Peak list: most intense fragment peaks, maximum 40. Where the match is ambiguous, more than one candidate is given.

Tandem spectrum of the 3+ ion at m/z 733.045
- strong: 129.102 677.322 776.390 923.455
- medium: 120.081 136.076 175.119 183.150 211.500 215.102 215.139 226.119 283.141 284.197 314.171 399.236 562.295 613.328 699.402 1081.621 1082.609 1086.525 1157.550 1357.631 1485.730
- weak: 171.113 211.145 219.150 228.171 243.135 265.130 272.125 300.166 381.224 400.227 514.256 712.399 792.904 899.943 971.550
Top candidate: GNKVDVVKGE[Methyl]AYFVDSNSVR, probability 85%; else none of these, probability 15%
Modifications: methylation on E10 | Bond coverage: 13 of 19 | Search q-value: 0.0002 | Measured neutral mass: 2196.113 Da | Order not shown by the fragments: G1-K3, G9-E10, S16-V19
Ion assignments: 923.46 = y8 | 677.32 = y6 | 776.39 = y7 | 562.30 = y5 | 1086.53 = y9 | 136.08 = Imm-Y | 283.14 = b3-NH3 | 120.08 = Imm-F | 399.24 = b4 | 1357.63 = y12 | 215.10 = int. VD | 175.12 = y1 | 314.17 = int. VDV | 1157.55 = y10 | 1485.73 = y13 | 613.33 = b6 | 381.22 = b4-H2O | 228.17 = int. KV | 514.26 = b5 | 899.94 = y16++ | 300.17 = b3 | 712.40 = b7 | 272.13 = int. GE[Methyl]A | 792.90 = y14++

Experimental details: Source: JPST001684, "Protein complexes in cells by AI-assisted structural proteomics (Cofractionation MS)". Species: Bacillus subtilis subsp. subtilis str. 168. Sample details: strain: 168. For digestion, trypsin was used. Spectrometer: Q Exactive.